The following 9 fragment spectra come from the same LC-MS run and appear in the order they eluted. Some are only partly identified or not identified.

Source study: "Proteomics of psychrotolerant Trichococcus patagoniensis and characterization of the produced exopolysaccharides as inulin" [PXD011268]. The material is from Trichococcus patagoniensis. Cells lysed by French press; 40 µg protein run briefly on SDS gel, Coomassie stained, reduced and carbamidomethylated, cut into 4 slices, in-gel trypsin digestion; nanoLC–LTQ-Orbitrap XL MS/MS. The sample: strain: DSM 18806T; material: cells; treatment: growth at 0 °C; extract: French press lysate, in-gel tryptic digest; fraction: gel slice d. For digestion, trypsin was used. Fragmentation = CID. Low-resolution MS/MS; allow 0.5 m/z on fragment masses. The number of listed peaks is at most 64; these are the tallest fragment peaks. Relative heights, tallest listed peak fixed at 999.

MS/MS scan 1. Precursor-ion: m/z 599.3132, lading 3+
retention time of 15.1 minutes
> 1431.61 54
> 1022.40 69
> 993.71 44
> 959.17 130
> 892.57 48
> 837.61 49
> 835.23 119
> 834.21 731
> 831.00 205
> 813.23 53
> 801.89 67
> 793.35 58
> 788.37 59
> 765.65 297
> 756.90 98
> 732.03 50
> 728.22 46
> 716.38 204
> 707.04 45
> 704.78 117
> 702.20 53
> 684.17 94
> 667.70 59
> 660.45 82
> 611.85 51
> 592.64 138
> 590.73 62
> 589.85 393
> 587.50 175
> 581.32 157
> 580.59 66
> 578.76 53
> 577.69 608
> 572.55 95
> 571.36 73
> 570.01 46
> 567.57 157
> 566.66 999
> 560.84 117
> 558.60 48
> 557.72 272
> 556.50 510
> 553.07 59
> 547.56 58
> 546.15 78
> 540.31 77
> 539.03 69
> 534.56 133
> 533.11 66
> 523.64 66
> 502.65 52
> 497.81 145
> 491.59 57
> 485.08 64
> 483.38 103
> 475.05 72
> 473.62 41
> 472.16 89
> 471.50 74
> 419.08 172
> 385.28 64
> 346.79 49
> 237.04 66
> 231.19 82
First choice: KHVPVYIQEDM(ox)VGHK (confident)
Explained intensity: 34% | Stretches of unproven order: V5-I7, D10-V12, G13-K15
Fragment matches: 834.21 y(14) 2+; 556.50 y(14) 3+; 765.65 y(13) 2+; 831.00 y(7); 716.38 y(12) 2+; 419.08 b(7) 2+; 959.17 y(8); 483.38 b(8) 2+; 756.90 b(13) 2+ or y(13)-H2O 2+; 684.17 y(6)-H2O; 667.70 y(11) 2+; 547.56 b(9) 2+; 1431.61 y(12); 702.20 y(6); 813.23 y(7)-H2O; 570.01 y(5)-NH3; 728.22 b(12) 2+

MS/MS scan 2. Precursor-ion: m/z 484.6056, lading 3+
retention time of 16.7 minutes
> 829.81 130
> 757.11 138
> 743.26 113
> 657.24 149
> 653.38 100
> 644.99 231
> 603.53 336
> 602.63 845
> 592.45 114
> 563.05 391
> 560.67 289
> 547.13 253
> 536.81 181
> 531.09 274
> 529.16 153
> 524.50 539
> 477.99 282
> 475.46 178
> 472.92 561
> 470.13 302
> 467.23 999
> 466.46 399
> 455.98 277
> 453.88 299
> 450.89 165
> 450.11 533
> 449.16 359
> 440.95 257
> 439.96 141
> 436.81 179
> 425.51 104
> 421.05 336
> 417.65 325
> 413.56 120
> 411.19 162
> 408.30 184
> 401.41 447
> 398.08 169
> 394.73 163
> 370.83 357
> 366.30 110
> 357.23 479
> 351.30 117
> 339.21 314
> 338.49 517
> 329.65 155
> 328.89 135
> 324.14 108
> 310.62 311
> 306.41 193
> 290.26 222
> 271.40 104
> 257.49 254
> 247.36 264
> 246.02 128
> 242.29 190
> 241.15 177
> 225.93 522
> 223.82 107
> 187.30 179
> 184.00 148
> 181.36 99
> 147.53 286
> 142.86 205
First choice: no reliable match

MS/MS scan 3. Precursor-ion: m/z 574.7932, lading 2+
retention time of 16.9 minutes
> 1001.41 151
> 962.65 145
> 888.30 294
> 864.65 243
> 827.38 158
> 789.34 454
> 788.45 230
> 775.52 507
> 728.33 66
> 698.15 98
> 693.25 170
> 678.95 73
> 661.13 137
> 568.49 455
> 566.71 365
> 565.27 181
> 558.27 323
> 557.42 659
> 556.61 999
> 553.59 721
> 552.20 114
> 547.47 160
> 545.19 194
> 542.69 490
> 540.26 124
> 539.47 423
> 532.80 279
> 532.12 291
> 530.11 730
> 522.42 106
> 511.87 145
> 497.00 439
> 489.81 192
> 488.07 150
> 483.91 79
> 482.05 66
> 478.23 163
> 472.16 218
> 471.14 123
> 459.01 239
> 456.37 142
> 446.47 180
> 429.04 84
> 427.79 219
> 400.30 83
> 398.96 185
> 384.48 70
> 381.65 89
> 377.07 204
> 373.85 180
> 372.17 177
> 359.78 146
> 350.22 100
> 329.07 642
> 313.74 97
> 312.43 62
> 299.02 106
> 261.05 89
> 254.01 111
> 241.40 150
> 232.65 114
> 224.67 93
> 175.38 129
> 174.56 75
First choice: M(ox)LINEGNVSR (fairly confident)
Explained intensity: 16% | Stretches of unproven order: G6-N7, V8-R10
Fragment matches: 775.52 y(7); 566.71 precursor-NH3 2+; 888.30 y(8); 532.12 y(5); 788.45 b(7); 1001.41 y(9); 488.07 b(4); 661.13 y(6); 471.14 b(4)-NH3; 261.05 b(2)

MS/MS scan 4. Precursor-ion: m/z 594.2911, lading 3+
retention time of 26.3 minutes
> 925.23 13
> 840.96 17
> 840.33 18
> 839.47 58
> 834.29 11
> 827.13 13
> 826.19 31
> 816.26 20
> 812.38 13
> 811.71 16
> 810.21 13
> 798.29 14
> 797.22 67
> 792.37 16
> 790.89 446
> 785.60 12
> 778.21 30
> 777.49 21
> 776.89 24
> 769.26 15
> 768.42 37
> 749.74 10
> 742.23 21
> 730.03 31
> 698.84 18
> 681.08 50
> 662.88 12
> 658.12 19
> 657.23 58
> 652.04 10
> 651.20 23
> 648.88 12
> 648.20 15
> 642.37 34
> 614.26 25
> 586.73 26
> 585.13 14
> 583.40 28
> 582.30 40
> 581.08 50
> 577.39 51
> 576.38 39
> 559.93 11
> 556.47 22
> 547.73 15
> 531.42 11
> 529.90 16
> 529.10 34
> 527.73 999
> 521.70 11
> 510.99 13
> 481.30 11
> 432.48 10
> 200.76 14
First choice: LSPSIDENDFQTKMR (confident)
Explained intensity: 56% | Stretches of unproven order: L1-S2, P3-I5, D6-R15
Fragment matches: 527.73 y(13) 3+; 790.89 y(13) 2+; 642.37 y(10) 2+

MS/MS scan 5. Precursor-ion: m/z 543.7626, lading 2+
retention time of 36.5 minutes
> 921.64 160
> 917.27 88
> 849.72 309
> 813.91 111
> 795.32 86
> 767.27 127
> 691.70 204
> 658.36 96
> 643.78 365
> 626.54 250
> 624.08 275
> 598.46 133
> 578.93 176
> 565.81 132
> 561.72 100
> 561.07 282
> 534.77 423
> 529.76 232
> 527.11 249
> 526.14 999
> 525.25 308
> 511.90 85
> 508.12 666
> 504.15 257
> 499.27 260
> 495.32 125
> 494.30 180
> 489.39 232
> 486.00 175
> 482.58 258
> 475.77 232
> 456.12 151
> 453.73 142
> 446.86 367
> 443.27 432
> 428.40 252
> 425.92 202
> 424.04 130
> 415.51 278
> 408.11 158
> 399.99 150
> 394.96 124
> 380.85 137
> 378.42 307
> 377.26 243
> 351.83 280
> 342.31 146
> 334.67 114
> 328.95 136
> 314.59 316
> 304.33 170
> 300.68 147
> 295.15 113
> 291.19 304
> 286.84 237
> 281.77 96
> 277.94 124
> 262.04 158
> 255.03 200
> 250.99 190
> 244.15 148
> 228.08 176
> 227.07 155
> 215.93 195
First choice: unidentified

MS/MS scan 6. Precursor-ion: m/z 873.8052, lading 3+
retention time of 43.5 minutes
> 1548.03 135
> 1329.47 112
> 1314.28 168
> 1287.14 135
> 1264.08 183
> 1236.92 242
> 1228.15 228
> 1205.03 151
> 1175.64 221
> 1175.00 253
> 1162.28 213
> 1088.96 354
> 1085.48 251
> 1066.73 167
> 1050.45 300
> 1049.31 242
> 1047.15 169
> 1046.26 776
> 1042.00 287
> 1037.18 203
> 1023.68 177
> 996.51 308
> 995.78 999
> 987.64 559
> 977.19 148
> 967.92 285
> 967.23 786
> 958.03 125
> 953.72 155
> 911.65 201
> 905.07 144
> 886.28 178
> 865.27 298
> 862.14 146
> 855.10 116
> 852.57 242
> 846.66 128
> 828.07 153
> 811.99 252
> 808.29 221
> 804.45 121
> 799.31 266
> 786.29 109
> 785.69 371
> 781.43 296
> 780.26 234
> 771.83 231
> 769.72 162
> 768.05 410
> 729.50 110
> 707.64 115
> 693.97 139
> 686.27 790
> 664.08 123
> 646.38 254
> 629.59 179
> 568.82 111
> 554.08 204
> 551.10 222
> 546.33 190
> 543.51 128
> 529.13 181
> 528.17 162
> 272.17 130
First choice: FEQKLPVGDAPFQLYSLGTPNGIK (fairly confident)
Explained intensity: 43% | Stretches of unproven order: F1-L5, P6-A10, P11-F12, P20-K24
Fragment matches: 995.78 b(18) 2+; 686.27 y(7); 967.23 b(17) 2+; 1046.26 b(19) 2+; 987.64 y(19) 2+; 768.05 y(14) 2+; 785.69 b(14) 2+; 781.43 y(8)-H2O; 799.31 y(8); 1085.48 b(10); 1049.31 y(10); 1236.92 y(23) 2+ or b(23) 2+; 886.28 y(9); 528.17 y(5); 543.51 b(10) 2+; 1329.47 b(12); 729.50 b(13) 2+

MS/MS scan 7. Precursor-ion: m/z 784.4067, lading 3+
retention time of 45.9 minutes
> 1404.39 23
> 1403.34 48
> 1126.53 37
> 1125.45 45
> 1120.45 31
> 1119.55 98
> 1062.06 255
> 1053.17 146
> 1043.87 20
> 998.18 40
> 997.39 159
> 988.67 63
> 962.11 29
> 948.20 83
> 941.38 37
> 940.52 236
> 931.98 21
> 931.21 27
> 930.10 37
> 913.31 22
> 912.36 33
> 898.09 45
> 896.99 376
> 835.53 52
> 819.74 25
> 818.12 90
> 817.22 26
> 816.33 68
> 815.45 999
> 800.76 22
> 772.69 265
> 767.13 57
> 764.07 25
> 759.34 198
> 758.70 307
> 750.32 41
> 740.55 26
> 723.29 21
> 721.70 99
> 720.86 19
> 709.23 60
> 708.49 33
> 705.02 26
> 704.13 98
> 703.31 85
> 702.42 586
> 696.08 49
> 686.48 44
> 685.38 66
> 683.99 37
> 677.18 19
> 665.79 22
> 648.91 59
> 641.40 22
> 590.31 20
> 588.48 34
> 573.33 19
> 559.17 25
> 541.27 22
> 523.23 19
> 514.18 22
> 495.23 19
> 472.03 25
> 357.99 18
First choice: LDENSYILPGLGDAGDRLFGTK (fairly confident)
Explained intensity: 57% | Stretches of unproven order: P9-K22
Fragment matches: 815.45 y(16) 2+; 702.42 y(14) 2+; 896.99 y(17) 2+; 1062.06 y(20) 2+; 940.52 y(18) 2+; 759.34 y(15) 2+; 997.39 y(19) 2+; 1119.55 y(21) 2+; 704.13 b(6)-H2O; 948.20 b(8); 835.53 b(7); 705.02 b(6)-H2O 13C; 559.17 b(5); 472.03 b(4); 541.27 b(5)-H2O

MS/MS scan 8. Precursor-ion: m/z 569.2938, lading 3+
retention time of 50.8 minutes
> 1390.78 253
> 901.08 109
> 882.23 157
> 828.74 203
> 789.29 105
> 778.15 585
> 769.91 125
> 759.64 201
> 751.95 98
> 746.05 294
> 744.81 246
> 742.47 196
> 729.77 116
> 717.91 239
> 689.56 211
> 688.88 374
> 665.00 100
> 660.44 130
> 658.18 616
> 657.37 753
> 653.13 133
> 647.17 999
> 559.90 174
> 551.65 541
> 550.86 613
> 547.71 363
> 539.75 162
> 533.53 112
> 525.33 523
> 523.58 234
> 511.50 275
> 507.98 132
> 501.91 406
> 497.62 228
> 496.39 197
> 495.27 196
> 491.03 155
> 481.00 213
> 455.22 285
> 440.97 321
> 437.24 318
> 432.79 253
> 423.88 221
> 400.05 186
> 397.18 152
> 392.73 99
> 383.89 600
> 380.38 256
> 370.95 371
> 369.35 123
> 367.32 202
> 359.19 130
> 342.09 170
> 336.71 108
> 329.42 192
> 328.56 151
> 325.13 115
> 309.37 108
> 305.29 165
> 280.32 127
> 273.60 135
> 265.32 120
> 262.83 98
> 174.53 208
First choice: not identified

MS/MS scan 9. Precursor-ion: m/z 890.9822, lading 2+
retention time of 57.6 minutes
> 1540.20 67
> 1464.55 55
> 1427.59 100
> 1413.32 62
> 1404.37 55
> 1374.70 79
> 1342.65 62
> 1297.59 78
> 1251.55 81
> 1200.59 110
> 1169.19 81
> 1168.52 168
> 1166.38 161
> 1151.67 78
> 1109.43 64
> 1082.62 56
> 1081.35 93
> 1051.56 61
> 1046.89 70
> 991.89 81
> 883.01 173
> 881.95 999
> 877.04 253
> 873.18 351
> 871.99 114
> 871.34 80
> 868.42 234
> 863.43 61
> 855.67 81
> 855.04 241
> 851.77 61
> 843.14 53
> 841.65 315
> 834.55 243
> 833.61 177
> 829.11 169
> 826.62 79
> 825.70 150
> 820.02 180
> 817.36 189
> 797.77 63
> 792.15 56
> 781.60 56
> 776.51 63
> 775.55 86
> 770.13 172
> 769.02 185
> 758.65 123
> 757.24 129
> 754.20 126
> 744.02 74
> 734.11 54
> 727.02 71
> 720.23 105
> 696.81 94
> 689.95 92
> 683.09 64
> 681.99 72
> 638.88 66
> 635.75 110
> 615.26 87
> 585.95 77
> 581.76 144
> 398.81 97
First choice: no reliable match